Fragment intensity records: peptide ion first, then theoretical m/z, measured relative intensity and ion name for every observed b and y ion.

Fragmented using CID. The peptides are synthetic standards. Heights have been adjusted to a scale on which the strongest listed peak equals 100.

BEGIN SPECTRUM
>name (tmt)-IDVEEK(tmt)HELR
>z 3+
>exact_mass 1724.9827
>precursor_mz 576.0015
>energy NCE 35
Mass, RA, assignment
175.119, 4, y1+
288.203, 32, y2+
343.254, 2, b1+
456.285, 8, y5++
458.281, 25, b2+
520.806, 15, y6++
554.305, 15, y4+
557.350, 58, b3+
586.850, 7, b6++
634.862, 47, y8++
655.379, 12, b7++
686.392, 6, b4+
692.375, 5, y9++
719.901, 100, b8++
776.443, 25, b9++
815.435, 5, b5+
END SPECTRUM

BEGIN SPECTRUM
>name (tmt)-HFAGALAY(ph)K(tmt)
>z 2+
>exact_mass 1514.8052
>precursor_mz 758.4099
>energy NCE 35
Mass, RA, assignment
367.229, 49, b1+
376.276, 23, y1+
402.217, 1, y4++
514.298, 55, b2+
575.299, 1, y8++
585.335, 69, b3+
619.305, 32, y2+
642.356, 28, b4+
690.343, 62, y3+
713.393, 61, b5+
803.427, 62, y4+
826.477, 49, b6+
874.464, 28, y5+
897.514, 31, b7+
931.485, 100, y6+
1002.522, 87, y7+
1140.544, 13, b8+
1149.591, 73, y8+
END SPECTRUM

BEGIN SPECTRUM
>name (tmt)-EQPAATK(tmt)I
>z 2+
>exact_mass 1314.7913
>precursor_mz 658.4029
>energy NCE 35
Mass, RA, assignment
331.226, 11, y4++
359.213, 37, b1+
415.271, 1, y6++
487.271, 71, b2+
489.360, 12, y2+
584.324, 9, b3+
590.407, 16, y3+
592.856, 33, b7++
661.445, 2, y4+
726.398, 9, b5+
732.482, 7, y5+
827.446, 7, b6+
829.534, 100, y6+
957.593, 19, y7+
END SPECTRUM